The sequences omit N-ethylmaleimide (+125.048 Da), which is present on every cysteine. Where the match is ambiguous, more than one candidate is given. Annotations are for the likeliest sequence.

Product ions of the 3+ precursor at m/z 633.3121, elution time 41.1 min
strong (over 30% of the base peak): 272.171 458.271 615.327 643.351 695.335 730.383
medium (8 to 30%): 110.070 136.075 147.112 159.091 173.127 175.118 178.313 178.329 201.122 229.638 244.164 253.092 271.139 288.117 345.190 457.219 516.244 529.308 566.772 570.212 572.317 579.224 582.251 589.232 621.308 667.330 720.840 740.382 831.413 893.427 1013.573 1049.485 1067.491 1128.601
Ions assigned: 175.12 -> y1 +R; 458.27 -> y4 +PVS; 229.64 -> y4++; 529.31 -> y5 +A; 643.35 -> y6 +N; 730.38 -> y7 +S; 201.12 -> b2 +SL; 582.25 -> b5 +EDH; 695.34 -> b6 +L; 893.43 -> b8 +PT; 1067.49 -> b10 +SS; 720.84 -> b14++; 1049.49 -> b10-H2O; 173.13 -> a2; 253.09 -> int DH; 110.07 -> imm(H)
Potential peptides:
  SLEDHLPTSSTSNAPVSR (very strong, 99%)
Modifications: none
Elemental formula: C78H128N24O31
Explained intensity: 51%
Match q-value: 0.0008
Observed mass: 1896.914 Da

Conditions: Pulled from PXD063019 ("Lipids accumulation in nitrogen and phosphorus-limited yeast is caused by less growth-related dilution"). Organisms in this study: Yarrowia lipolytica and Rhodotorula toruloides. Sample conditions: strain: IFO0880; material: cells; method: label-free data-dependent acquisition, Orbitrap Fusion Lumos. Digestion was done with trypsin. Fragmentation | HCD.